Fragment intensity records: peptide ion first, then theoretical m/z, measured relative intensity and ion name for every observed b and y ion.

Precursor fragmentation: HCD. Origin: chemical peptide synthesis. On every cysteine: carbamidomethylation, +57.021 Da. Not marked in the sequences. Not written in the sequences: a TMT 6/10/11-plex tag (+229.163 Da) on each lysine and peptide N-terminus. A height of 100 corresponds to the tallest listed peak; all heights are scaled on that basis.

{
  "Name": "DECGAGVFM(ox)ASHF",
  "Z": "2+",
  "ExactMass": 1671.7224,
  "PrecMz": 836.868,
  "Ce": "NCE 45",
  "ms2": [[166.0863, 2, "y_1"], [303.1452, 36, "y_2"], [345.1971, 41, "b_1"], [390.1772, 7, "y_3"], [461.2143, 2, "y_4"], [474.2397, 22, "b_2"], [634.2704, 17, "b_3"], [691.2919, 35, "b_4"], [762.3290, 34, "b_5"], [819.3505, 100, "b_6"], [918.4188, 37, "b_7"], [1065.4873, 9, "b_8"]]
}

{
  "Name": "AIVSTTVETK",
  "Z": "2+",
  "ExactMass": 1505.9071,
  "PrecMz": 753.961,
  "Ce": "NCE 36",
  "ms2": [[301.2073, 99, "b_1"], [376.2757, 40, "y_1"], [414.2914, 100, "b_2"], [477.3234, 49, "y_2"], [513.3598, 54, "b_3"], [600.3918, 23, "b_4"], [606.3660, 31, "y_3"], [701.4395, 12, "b_5"], [705.4344, 17, "y_4"], [802.4872, 16, "b_6"], [806.4821, 16, "y_5"], [901.5556, 8, "b_7"], [907.5298, 12, "y_6"], [994.5618, 31, "y_7"], [1030.5981, 13, "b_8"], [1093.6302, 21, "y_8"], [1131.6459, 4, "b_9"], [1206.7142, 10, "y_9"]]
}

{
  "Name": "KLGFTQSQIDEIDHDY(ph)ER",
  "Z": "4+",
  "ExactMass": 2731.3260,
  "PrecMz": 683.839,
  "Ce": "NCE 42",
  "ms2": [[175.1190, 46, "y_1"], [294.2177, 14, "b_1++"], [304.1616, 5, "y_2"], [350.7597, 8, "b_2++"], [379.2704, 23, "b_3++"], [400.1422, 36, "y_5++"], [452.8047, 56, "b_4++"], [457.6556, 16, "y_6++"], [503.3285, 67, "b_5++"], [514.1977, 5, "y_7++"], [547.1912, 54, "y_3"], [567.3578, 100, "b_6++"], [587.4281, 16, "b_1"], [610.8738, 62, "b_7++"], [662.2181, 52, "y_4"], [674.9031, 57, "b_8++"], [731.4451, 8, "b_9++"], [788.9586, 37, "b_10++"], [799.2770, 56, "y_5"], [904.6021, 6, "b_4"], [914.3040, 32, "y_6"]]
}

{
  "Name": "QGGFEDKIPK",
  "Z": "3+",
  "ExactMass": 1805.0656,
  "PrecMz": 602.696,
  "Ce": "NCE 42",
  "ms2": [[120.0811, 29, "imm(F)"], [358.2288, 22, "b_1"], [376.2757, 17, "y_1"], [415.2502, 6, "b_2"], [472.2717, 5, "b_3"], [472.3389, 26, "y_4++"], [473.3285, 100, "y_2"], [529.8524, 4, "y_5++"], [586.4125, 7, "y_3"], [610.8374, 15, "b_7++"], [619.3401, 6, "b_4"], [667.3795, 5, "b_8++"], [696.4186, 1, "y_8++"], [724.9293, 7, "y_9++"], [748.3827, 6, "b_5"], [863.4097, 24, "b_6"], [1334.8083, 1, "y_7"]]
}

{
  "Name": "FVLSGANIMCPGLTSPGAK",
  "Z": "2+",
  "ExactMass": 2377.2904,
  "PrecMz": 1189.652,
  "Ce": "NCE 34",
  "ms2": [[376.2757, 28, "y_1"], [377.2386, 33, "b_1"], [447.3128, 8, "y_2"], [476.3070, 45, "b_2"], [504.3343, 3, "y_3"], [528.8162, 1, "y_9++"], [589.3911, 39, "b_3"], [601.3871, 100, "y_4"], [608.8315, 2, "y_10++"], [676.4232, 25, "b_4"], [688.4191, 38, "y_5"], [733.4446, 15, "b_5"], [789.4668, 26, "y_6"], [804.4817, 23, "b_6"], [902.5508, 6, "y_7"], [918.5247, 40, "b_7"], [959.5723, 6, "y_8"], [1031.6086, 36, "b_8"], [1056.6251, 68, "y_9"], [1162.6492, 28, "b_9"], [1216.6558, 25, "y_10"], [1322.6798, 30, "b_10"], [1347.6962, 19, "y_11"], [1460.7803, 5, "y_12"], [1476.7540, 3, "b_12"], [1574.8232, 5, "y_13"], [1589.8381, 4, "b_13"], [1645.8604, 2, "y_14"], [1690.8857, 3, "b_14"], [1702.8818, 3, "y_15"], [1777.9178, 3, "b_15"], [1789.9138, 4, "y_16"], [1902.9979, 2, "y_17"]]
}